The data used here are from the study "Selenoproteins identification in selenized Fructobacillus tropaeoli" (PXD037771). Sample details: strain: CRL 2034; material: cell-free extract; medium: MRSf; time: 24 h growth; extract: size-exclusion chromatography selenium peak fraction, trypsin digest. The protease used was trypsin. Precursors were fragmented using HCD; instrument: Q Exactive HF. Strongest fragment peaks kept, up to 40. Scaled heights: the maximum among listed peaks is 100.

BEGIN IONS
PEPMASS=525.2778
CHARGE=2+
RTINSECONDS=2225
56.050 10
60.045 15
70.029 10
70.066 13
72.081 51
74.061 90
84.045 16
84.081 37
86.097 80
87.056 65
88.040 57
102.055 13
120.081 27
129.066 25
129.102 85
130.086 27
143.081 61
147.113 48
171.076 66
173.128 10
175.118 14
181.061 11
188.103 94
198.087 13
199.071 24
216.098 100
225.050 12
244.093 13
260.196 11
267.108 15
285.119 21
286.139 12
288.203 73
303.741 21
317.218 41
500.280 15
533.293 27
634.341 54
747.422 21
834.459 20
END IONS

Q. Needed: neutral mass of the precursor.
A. 1048.541 Da, the result of (m/z minus 1.00728) times 2.

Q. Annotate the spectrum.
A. 147.113 y1 +K | 260.196 y2 +I | 317.218 y3 +G | 533.293 y5 +SE | 634.341 y6 +T | 747.422 y7 +L | 834.459 y8 +S | 216.098 b2 +NT | 129.102 y1-H2O | 130.086 y1-NH3 | 198.087 b2-H2O | 199.071 b2-NH3 | 285.119 b3-H2O | 87.056 a1 | 188.103 a2 | 60.045 imm. S | 74.061 imm. T | 84.045 imm. E-H2O | 84.081 imm. K-NH3 | 86.097 imm. L/I | 102.055 imm. E

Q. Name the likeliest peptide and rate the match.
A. NTSLTSEGIK
Reliability: firm, 99%
Alternatives: nothing close

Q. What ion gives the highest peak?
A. The peak at m/z 216.098 belongs to b2, i.e. the first 2 residues (NT), charge 1+.

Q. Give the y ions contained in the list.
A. y1, y2, y3, y5, y6, y7 and y8.

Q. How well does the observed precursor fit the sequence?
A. Calculated m/z 525.2773 implies an error of +0.9 ppm.

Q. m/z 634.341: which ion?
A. m/z 634.341 is assigned as y6, that is, the last 6 residues (TSEGIK), charge 1+.